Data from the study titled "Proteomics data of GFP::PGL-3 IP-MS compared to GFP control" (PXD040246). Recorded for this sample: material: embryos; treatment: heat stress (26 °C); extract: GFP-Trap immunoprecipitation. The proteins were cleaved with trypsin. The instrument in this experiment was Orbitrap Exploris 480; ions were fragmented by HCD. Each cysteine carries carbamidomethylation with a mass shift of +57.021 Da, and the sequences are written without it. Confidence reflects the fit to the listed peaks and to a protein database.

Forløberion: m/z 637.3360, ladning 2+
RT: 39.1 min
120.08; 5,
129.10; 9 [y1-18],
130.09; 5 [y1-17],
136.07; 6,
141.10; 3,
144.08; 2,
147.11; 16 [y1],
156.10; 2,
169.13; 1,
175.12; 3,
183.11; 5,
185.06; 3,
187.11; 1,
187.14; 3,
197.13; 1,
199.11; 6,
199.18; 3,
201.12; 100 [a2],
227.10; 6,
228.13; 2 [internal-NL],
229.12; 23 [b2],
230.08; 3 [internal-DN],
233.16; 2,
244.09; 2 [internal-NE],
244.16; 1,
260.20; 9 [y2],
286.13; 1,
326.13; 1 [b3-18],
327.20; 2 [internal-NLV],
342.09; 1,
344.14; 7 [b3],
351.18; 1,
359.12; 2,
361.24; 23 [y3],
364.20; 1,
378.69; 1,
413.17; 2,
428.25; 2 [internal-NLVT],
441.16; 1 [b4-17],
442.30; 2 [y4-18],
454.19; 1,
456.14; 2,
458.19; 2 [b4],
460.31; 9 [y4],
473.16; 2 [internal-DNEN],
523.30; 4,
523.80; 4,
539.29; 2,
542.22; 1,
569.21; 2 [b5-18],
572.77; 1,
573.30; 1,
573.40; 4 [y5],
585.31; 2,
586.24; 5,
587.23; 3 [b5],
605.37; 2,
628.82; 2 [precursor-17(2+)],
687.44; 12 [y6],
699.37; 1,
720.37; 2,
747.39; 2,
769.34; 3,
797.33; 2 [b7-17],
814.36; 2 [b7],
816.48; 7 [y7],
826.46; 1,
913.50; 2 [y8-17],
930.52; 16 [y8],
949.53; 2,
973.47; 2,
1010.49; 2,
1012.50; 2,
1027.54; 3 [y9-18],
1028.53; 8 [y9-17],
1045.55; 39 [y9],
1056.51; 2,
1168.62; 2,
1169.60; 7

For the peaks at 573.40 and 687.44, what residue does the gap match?
The observed gap, 114.04, agrees with the residue mass of asparagine (N), 114.04.

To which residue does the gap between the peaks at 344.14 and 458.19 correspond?
The residue mass of asparagine (N) is 114.04, which matches the gap of 114.05.

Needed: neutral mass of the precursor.
It is 1272.657 Da, since (m/z − 1.00728) × 2 gives that value.

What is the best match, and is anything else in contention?
DLDNENLVTLK (99%)

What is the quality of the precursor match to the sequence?
m/z calculated: 637.3353. Resulting error: +1.0 ppm.